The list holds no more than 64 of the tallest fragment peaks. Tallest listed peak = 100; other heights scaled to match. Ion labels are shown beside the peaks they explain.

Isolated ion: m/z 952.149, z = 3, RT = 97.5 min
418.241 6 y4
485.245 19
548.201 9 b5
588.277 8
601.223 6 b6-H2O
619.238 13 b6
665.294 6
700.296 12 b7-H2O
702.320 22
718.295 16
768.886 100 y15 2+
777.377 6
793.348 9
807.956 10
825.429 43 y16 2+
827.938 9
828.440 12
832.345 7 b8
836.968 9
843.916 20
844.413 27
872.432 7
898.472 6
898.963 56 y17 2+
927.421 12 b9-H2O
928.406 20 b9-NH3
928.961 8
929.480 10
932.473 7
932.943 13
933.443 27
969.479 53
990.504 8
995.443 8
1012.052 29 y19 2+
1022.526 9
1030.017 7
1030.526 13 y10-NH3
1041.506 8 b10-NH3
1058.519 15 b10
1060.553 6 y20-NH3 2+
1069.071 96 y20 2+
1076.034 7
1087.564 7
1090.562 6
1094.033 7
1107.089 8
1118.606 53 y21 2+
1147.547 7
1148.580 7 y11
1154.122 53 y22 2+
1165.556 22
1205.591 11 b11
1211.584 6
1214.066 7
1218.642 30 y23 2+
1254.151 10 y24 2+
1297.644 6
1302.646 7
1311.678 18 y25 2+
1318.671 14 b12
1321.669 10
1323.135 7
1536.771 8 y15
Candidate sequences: {"MTDAEAVNIIFLPGFSTADKVTDVSGR": "fairly high, 90%"}
Mods: none; Formula: C125H200N32O42S; Calculated mass: 2853.4219 Da; Share of listed intensity explained: 60%; Bond coverage: 12 of 26; Measured neutral mass: 2853.425 Da

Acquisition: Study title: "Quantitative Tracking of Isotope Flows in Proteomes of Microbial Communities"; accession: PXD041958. Recorded for this sample: organism: acid mine drainage microbial community; material: biofilm; time: time point 0; setting: laboratory bioreactor, 40 °C, aerobic. Proteolytic enzyme: trypsin. MS2 spectra: CID, acquired on LTQ Orbitrap Velos.